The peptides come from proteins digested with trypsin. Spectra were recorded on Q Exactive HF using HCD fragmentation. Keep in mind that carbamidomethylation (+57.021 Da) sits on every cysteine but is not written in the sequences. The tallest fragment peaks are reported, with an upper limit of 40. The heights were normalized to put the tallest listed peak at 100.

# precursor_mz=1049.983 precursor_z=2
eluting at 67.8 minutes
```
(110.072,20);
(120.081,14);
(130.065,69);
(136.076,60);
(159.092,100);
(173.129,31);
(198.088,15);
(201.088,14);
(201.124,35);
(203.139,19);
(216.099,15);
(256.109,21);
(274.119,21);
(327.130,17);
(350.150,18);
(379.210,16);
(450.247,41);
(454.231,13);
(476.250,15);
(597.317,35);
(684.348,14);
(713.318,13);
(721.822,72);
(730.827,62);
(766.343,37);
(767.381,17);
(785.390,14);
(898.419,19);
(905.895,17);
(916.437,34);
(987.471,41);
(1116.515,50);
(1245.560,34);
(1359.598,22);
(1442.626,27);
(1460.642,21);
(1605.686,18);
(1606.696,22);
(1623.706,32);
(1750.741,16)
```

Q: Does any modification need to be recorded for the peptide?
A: No, none to report.

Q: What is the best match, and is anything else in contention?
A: AVAHAFSTMAEENTYWSLA
Confidence: 0.99

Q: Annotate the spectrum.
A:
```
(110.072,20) [immonium H];
(120.081,14) [immonium F];
(130.065,69) [?];
(136.076,60) [immonium Y];
(159.092,100) [immonium W];
(173.129,31) [internal SL-CO];
(198.088,15) [internal NT-H2O];
(201.088,14) [internal AE];
(201.124,35) [internal SL];
(203.139,19) [y2];
(216.099,15) [internal NT];
(256.109,21) [internal WS-H2O];
(274.119,21) [internal WS];
(327.130,17) [?];
(350.150,18) [internal YW];
(379.210,16) [b4];
(450.247,41) [b5];
(454.231,13) [?];
(476.250,15) [y4];
(597.317,35) [b6];
(684.348,14) [b7];
(713.318,13) [?];
(721.822,72) [b14-H2O 2+];
(730.827,62) [b14 2+];
(766.343,37) [?];
(767.381,17) [b8-H2O];
(785.390,14) [b8];
(898.419,19) [b9-H2O];
(905.895,17) [?];
(916.437,34) [b9];
(987.471,41) [b10];
(1116.515,50) [b11];
(1245.560,34) [b12];
(1359.598,22) [b13];
(1442.626,27) [b14-H2O];
(1460.642,21) [b14];
(1605.686,18) [b15-H2O];
(1606.696,22) [b15-NH3];
(1623.706,32) [b15];
(1750.741,16) [?]
```

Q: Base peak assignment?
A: That peak, m/z 159.092, is immonium W: the immonium ion of tryptophan.

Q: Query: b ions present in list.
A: b4, b5, b6, b7, b8, b9, b10, b11, b12, b13, b14 and b15.